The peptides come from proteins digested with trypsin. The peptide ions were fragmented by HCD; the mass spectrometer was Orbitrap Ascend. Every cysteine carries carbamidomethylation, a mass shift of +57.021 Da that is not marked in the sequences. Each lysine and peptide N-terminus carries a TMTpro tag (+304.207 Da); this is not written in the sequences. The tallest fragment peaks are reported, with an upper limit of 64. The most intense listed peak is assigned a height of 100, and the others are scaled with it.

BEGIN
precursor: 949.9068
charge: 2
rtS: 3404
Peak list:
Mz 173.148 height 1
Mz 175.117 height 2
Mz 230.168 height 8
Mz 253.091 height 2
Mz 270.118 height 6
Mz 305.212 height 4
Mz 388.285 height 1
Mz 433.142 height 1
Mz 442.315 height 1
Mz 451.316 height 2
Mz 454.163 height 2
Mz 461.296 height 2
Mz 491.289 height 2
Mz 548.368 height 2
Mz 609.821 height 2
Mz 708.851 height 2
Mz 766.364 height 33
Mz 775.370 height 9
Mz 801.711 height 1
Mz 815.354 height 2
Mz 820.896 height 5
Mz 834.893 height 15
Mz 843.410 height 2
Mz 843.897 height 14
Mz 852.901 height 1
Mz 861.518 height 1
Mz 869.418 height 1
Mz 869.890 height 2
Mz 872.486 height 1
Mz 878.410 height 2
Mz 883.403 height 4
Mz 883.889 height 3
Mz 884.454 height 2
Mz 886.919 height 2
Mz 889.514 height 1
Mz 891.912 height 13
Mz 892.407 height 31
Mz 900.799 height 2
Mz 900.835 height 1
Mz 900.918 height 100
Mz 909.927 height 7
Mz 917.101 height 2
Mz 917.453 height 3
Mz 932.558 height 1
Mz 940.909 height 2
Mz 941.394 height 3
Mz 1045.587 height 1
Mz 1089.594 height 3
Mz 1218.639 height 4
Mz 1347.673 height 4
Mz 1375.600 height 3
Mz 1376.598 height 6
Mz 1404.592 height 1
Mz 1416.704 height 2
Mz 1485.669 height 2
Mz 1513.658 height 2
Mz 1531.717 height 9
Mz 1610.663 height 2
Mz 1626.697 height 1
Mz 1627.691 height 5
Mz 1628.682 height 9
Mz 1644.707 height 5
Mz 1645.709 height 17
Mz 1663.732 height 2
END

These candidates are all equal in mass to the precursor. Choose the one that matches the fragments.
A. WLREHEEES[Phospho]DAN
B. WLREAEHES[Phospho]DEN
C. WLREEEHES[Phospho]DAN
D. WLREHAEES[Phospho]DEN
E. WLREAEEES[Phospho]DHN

Best fit: E
b and y ions matched to peaks: 3 for A, 4 for B, 3 for C, 3 for D and 9 for E.

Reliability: 99%
Assignments: {"y2": 270.12, "b1": 491.29, "b4": 889.51, "b6": 1089.59, "b7": 1218.64, "b7²⁺": 609.82, "b8": 1347.67, "b10²⁺": 815.35, "b11²⁺": 883.89, "y2-NH3": 253.09, "y4-H3PO4": 454.16, "b4-NH3": 872.49, "b9-H3PO4": 1416.70, "b9-H3PO4²⁺": 708.85, "b10-H3PO4": 1531.72, "b10-H3PO4²⁺": 766.36, "b11-H3PO4²⁺": 834.89, "a4": 861.52, "parent-H3PO4²⁺": 900.92, "parent-H2O²⁺": 940.91, "parent-NH3²⁺": 941.39, "tag ion": 305.21}